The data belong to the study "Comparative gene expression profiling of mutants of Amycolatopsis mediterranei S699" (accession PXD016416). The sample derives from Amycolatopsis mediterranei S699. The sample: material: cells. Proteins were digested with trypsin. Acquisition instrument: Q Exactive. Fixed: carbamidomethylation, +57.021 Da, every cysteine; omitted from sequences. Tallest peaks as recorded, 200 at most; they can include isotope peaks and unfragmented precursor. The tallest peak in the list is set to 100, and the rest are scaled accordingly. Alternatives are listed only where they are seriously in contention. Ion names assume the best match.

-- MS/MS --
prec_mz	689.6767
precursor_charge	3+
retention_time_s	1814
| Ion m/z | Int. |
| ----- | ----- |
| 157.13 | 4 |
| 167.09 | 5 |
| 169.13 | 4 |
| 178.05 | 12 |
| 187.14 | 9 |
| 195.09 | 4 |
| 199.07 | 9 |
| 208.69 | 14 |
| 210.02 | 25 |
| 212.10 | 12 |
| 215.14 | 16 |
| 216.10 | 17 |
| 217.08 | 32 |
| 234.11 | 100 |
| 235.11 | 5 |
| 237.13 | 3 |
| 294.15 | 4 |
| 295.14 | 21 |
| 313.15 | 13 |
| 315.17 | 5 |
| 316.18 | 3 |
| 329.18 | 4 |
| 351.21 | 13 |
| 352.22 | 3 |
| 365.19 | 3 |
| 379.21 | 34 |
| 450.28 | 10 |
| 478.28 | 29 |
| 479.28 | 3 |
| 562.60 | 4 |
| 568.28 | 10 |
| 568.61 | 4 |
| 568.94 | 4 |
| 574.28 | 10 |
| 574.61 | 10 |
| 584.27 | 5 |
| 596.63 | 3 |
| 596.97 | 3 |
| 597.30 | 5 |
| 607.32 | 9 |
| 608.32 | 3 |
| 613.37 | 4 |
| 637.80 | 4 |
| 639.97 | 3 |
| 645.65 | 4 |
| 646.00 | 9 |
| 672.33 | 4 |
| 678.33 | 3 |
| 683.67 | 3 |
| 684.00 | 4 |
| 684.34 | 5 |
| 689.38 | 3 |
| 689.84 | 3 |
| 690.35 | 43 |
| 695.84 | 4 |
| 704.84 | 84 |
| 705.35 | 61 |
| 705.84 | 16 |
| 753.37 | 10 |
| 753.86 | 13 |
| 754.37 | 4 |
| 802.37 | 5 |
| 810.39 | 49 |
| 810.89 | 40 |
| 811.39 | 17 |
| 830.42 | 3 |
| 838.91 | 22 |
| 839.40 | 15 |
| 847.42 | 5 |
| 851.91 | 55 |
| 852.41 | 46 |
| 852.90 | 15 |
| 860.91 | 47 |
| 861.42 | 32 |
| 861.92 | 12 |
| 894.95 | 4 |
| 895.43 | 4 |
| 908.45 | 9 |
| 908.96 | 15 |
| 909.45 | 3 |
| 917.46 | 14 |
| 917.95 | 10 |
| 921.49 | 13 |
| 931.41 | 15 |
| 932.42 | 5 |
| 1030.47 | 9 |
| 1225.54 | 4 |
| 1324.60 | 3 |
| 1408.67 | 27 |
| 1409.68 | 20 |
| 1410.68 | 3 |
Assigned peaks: 234.11 = y2 +TN | 379.21 = b4 | 478.28 = b5 +V | 607.32 = b6 +E | 921.49 = b9 +TGR | 1408.67 = b14 | 704.84 = b14^2 | 753.37 = b15^2 +P | 810.39 = b16^2 +N | 860.91 = b17^2 +T | 917.46 = b18^2 +L | 216.10 = y2-H2O | 217.08 = y2-NH3 | 329.18 = y3-H2O | 695.84 = b14-H2O^2 | 851.91 = b17-H2O^2 | 908.45 = b18-H2O^2 | 908.96 = b18-NH3^2 | 157.13 = a2 | 351.21 = a4 | 450.28 = a5 | 683.67 = precursor-H2O^3 | 167.09 = GH-CO internal | 187.14 = TL-CO internal | 195.09 = GH internal | 212.10 = PN internal | 215.14 = TL internal | 237.13 = HV internal | 294.15 = GHV internal | 295.14 = PNT-H2O internal | 313.15 = PNT internal | 235.11 = y2+i | 352.22 = a4+i | 479.28 = b5+i | 608.32 = b6+i | 684.00 = precursor-H2O^3+i | 684.34 = precursor-H2O^3+2i | 705.35 = b14^2+i | 810.89 = b16^2+i | 811.39 = b16^2+2i | 852.41 = b17-H2O^2+i | 861.42 = b17^2+i | 861.92 = b17^2+2i | 909.45 = b18-NH3^2+i | 917.95 = b18^2+i | 1409.68 = b14+i | 1410.68 = b14+2i
Interpretation: LAGHVETGRPSTSDPNTLTN
Match confidence: fairly confident
Alternatives: nothing close
Theoretical neutral mass: 2066.0029 Da; Error: +2.6 ppm; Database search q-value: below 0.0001; Organism: Amycolatopsis mediterranei; Precursor neutral mass: 2066.008 Da; Order taken from the database: L1-H4, T7-R9, P10-D14, T19-N20